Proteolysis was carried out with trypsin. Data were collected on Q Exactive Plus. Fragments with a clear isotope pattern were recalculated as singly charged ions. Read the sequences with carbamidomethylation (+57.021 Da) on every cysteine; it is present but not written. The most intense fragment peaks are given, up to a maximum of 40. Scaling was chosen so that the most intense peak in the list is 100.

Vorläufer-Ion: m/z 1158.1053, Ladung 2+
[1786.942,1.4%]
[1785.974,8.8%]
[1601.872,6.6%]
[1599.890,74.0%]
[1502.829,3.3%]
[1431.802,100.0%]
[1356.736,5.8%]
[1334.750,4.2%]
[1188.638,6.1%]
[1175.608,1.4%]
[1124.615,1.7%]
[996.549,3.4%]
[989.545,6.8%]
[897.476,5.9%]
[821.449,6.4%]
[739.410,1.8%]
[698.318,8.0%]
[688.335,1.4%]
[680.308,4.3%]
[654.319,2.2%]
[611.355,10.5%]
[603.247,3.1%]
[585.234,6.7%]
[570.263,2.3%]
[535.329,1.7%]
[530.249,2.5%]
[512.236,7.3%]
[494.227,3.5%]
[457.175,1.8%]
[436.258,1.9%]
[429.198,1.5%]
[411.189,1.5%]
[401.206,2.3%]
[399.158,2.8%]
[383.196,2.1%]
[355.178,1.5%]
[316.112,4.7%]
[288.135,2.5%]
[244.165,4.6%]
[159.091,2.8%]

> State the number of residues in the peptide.
22 residues long.

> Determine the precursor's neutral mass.
The calculation (m/z − 1.00728) × 2 returns 2314.196 Da.

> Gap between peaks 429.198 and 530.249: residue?
It works out to 101.051, which fits threonine (T) (residue mass 101.048).

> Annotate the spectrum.
244.165 y2 +PK | 611.355 y6 | 739.410 y7 +Q | 897.476 y9 +SA | 996.549 y10 +V | 1124.615 y11 +Q | 1334.750 y13 +PI | 1431.802 y14 +P | 1502.829 y15 +A | 1599.890 y16 +P | 1785.974 y17 +W | 316.112 b3 +EGE | 429.198 b4 +I | 530.249 b5 +T | 411.189 b4-18 | 512.236 b5-18 | 698.318 b6-18 | 401.206 a4 | 288.135 TW internal | 355.178 WPA internal | 436.258 PPIQ internal | 535.329 PPIQV internal | 159.091 Imm-W

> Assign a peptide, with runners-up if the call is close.
#1 EGEITWPAPPIQVSAQPQAAPK [confident, 99%]

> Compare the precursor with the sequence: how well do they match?
The mass error is +0.1 ppm, as the calculated m/z is 1158.1051.

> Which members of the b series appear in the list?
b3, b4 and b5.